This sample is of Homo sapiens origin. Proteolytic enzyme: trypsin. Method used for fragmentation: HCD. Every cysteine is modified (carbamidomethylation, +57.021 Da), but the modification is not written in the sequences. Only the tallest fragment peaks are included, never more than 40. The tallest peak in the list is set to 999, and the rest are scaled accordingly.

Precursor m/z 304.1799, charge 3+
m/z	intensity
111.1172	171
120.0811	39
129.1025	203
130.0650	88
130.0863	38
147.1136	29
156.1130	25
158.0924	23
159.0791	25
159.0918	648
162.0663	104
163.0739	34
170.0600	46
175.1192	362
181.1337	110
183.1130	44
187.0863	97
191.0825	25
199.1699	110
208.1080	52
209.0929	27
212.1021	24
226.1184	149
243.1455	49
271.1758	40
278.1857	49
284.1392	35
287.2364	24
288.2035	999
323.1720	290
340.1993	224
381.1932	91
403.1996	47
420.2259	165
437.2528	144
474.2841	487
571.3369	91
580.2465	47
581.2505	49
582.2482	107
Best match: KNPPWIR
Probability correct: 99%
Elemental formula: C43H67N13O9; Calculated monoisotopic mass: 909.5185 Da; Mass error: -0.7 ppm; Backbone bonds with an ion: 5 of 6; Neutral mass: 909.518 Da; Order not fixed by the main ion series: K1-N2
Peak assignments:
ion	m/z
y1-NH3	158.0924
imm W	159.0918
y1	175.1192
internal-NP	212.1021
b2-NH3	226.1184
b2	243.1455
y2-NH3	271.1758
internal-PW	284.1392
y2	288.2035
b3-NH3	323.1720
b3	340.1993
internal-PPW	381.1932
b4-NH3	420.2259
b4	437.2528
y3	474.2841
y4	571.3369